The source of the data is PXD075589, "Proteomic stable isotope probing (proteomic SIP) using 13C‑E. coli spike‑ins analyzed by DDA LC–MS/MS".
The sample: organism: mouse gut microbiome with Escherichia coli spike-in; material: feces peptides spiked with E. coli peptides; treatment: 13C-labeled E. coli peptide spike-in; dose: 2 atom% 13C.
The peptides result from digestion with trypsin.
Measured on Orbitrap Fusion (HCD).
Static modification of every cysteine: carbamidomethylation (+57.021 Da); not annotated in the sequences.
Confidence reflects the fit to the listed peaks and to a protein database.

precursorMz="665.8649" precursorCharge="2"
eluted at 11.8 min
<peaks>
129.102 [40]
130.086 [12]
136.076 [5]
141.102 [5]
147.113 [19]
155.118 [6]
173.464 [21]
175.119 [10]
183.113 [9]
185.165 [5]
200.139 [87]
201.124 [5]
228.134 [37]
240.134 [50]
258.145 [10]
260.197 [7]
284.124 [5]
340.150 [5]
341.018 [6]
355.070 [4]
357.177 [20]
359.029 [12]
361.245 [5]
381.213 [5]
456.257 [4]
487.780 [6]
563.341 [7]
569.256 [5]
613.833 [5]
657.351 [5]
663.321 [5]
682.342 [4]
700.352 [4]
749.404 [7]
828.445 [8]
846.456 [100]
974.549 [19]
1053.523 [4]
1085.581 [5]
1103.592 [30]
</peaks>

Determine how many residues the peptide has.
It contains 12 residues.

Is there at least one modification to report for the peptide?
The answer is no.

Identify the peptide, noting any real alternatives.
NIEKPGETTTLK
Posterior probability: 0.99
Also possible: none in contention

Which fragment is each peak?
* 147.113 = y1 +K
* 260.197 = y2 +L
* 361.245 = y3 +T
* 563.341 = y5 +TT
* 749.404 = y7 +GE
* 846.456 = y8 +P
* 974.549 = y9 +K
* 487.780 = y9 2+
* 1103.592 = y10 +E
* 228.134 = b2 +NI
* 357.177 = b3 +E
* 129.102 = y1-H2O
* 130.086 = y1-NH3
* 828.445 = y8-H2O
* 1085.581 = y10-H2O
* 340.150 = b3-NH3
* 1053.523 = b10-H2O
* 200.139 = a2
* 657.351 = prec-NH3 2+
* 240.134 = int. EK-H2O
* 258.145 = int. EK
* 284.124 = int. PGE

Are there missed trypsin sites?
Count: 0.